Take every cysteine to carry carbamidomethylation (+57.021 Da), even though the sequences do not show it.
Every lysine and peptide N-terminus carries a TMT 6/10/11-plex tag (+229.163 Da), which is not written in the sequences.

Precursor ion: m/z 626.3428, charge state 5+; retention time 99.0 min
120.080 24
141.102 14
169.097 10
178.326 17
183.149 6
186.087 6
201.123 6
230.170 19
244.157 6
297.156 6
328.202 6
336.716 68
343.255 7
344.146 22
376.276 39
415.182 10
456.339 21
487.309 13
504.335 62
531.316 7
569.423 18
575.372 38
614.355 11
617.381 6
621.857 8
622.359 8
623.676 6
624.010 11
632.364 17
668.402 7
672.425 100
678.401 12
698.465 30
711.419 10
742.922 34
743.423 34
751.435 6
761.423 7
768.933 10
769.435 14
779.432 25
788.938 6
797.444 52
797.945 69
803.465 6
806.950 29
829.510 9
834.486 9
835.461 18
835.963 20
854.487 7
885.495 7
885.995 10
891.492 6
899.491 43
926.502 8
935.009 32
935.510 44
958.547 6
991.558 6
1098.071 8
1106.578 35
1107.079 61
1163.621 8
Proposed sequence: LLIEMEQRLEQGQAIDDLMPAQK, 0.99
Mods: only the fixed ones
Chemical formula: C130[13C]8H233N33[15N]2O42S2
Calculated mass: 3126.6823 Da
Mass error: -1.5 ppm
Matched intensity: 77%
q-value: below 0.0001
Protein's organism: Homo sapiens
Precursor neutral mass: 3126.678 Da
Order not shown by the fragments: Q7-R8
Fragment annotation: 376.28 = y1, 504.34 = y2, 575.37 = y3, 672.43 = y4, 336.72 = y4^2, 803.47 = y5, 343.26 = b1, 456.34 = b2, 569.42 = b3, 698.47 = b4, 829.51 = b5, 958.55 = b6, 621.86 = b8^2, 678.40 = b9^2, 742.92 = b10^2, 806.95 = b11^2, 835.46 = b12^2, 899.49 = b13^2, 935.01 = b14^2, 991.56 = b15^2, 1106.58 = b17^2, 487.31 = y2-NH3, 244.16 = y2-NH3^2, 328.20 = y4-NH3^2, 797.95 = b11-H2O^2, 926.50 = b14-NH3^2, 1098.07 = b17-NH3^2, 141.10 = internal PA-CO, 169.10 = internal PA, 186.09 = internal QG, 297.16 = internal PAQ, 344.15 = internal IDD, 415.18 = internal AIDD, 230.17 = cleaved tag, 622.36 = b8^2+i, 743.42 = b10^2+i, 835.96 = b12^2+i, 935.51 = b14^2+i, 1107.08 = b17^2+i

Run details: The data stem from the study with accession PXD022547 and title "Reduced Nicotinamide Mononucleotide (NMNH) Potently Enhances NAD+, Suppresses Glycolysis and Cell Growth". Source species: Homo sapiens. Sample details: material: cultured cells. Proteolysis was carried out with trypsin. Instrument = Orbitrap Fusion Lumos; fragmentation = HCD.